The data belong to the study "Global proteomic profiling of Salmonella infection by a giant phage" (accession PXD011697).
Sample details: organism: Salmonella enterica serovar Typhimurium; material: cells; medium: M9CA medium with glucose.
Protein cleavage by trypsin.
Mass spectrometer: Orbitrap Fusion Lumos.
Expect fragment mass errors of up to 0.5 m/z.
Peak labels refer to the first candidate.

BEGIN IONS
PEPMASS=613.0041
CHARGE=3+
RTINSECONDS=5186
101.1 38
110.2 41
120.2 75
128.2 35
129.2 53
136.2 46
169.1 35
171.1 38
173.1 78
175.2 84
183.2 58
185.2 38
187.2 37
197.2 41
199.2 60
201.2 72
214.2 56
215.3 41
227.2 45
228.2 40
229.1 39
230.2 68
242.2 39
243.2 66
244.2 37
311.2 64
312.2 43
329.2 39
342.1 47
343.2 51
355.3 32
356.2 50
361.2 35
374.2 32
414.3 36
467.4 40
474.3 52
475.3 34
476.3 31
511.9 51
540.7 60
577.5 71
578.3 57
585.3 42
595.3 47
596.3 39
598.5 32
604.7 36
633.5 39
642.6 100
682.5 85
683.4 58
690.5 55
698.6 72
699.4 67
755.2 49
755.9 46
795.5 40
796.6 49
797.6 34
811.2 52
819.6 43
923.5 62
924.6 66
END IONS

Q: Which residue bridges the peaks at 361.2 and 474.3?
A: The gap is 113.1, which matches leucine or isoleucine (L/I), residue mass 113.1.

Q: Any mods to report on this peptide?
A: No, none to report.

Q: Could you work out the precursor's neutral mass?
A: The calculation (m/z − 1.00728) × 3 returns 1835.990 Da.

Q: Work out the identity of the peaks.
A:
| m/z | ion |
|---|---|
| 175.2 | y1 +R |
| 361.2 | y3 +AD |
| 474.3 | y4 +L |
| 795.5 | y7 +LAH |
| 923.5 | y8 +Q |
| 511.9 | y9^2+ +V |
| 577.5 | y10^2+ +M |
| 698.6 | y12^2+ +LE |
| 755.2 | y13^2+ +L |
| 201.2 | b2 +VT |
| 329.2 | b3 +Q |
| 578.3 | b10^2+ |
| 173.1 | a2 |
| 682.5 | y6 or b12^2+ |
| 110.2 | immonium H |

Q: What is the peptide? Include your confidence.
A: VTQLLEMVQLAHLADR (99%)

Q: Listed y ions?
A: y1, y3, y4, y7, y8, y9, y10, y12 and y13.

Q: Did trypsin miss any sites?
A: No, none.

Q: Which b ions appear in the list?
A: b2, b3 and b10.